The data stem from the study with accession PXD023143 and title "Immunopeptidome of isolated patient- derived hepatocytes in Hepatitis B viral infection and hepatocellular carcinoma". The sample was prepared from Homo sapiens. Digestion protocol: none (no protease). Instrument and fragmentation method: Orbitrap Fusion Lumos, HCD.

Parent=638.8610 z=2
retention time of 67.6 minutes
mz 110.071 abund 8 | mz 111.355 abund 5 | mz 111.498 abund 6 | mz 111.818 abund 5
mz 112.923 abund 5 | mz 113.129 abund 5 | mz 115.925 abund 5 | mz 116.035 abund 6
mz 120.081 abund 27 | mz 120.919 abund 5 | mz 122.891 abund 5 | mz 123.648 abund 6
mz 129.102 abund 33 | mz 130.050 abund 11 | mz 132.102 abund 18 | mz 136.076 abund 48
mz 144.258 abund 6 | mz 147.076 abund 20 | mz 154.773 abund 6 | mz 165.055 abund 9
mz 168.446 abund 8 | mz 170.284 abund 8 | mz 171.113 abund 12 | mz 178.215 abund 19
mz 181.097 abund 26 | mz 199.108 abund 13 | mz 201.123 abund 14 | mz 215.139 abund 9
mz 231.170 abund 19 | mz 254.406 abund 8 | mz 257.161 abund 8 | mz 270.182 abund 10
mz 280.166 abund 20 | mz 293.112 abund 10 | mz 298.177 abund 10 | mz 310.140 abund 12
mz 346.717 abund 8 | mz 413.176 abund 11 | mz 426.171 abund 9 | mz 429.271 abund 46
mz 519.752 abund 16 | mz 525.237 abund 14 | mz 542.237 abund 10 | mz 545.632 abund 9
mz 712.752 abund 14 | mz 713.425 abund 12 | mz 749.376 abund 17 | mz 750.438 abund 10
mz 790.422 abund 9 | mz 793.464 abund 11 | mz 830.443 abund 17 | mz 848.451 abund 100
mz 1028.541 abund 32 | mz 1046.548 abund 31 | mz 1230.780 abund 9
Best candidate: KQIDYTVPTVI
Conf.: secure
Theoretical neutral mass: 1275.7075 Da
Share of listed intensity explained: 52%
Bonds covered: 5 of 10
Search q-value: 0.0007
From protein: Transmembrane protein 106B (TMEM106B, Q9NUM4)
Protein positions: 193-203
Precursor neutral mass: 1275.707 Da
Order not shown by the fragments: K1-Q2, I3-T6, P8-T9
Annotation: 848.451 -> b7 | 136.076 -> imm Y | 429.271 -> y4 | 1028.541 -> b9-H2O | 1046.548 -> b9 | 181.097 -> internal PT-H2O | 280.166 -> internal TVP-H2O | 231.170 -> y2 | 132.102 -> y1 | 749.376 -> b6 | 830.443 -> b7-H2O | 201.123 -> internal TV | 199.108 -> internal PT | 171.113 -> internal PT-CO | 298.177 -> internal TVP | 257.161 -> b2